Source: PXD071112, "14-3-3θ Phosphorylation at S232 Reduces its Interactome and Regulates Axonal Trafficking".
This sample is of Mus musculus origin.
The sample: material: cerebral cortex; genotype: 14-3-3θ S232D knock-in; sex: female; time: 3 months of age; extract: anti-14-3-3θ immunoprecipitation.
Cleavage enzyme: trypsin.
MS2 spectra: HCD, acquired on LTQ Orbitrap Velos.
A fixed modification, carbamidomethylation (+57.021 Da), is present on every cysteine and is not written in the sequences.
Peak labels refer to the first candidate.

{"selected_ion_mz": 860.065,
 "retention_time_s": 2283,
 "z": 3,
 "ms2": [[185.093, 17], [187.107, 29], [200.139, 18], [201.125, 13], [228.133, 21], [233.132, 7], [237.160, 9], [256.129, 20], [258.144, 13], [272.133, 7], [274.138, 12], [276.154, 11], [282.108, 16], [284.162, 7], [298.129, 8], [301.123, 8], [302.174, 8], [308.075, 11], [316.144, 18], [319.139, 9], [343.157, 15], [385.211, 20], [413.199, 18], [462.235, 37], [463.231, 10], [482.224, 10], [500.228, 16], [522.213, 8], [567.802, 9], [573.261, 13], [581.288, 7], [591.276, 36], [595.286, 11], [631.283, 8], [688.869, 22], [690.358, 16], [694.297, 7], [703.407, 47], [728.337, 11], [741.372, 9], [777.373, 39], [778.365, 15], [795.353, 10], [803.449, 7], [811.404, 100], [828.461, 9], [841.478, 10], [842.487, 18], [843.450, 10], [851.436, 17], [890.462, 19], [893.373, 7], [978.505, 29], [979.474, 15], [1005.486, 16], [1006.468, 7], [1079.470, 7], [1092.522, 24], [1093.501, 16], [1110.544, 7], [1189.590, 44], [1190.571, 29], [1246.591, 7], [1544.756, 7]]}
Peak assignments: y10 1189.59, y6 777.37, y3 462.24, y4 591.28, b2 187.11, y9 1092.52, b3-H2O 256.13, y7 890.46, y8 1005.49, y5 690.36, y4-H2O 573.26, y2-H2O 258.14, b3 274.14, y10^2+ 595.29, y2 276.15, b7 795.35, int(NGF) 319.14, b10 1079.47
ID: SVSLTCM(ox)INGFYPSDISVEWEK
Chance of being right: 99%
Chemical formula: C114H172N26O38S2; Calculated mass: 2577.1767 Da; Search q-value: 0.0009; Observed mass: 2577.173 Da; Residues whose order the peaks leave open: S1-V2, L4-M7, I8-G10, F11-Y12, E21-K22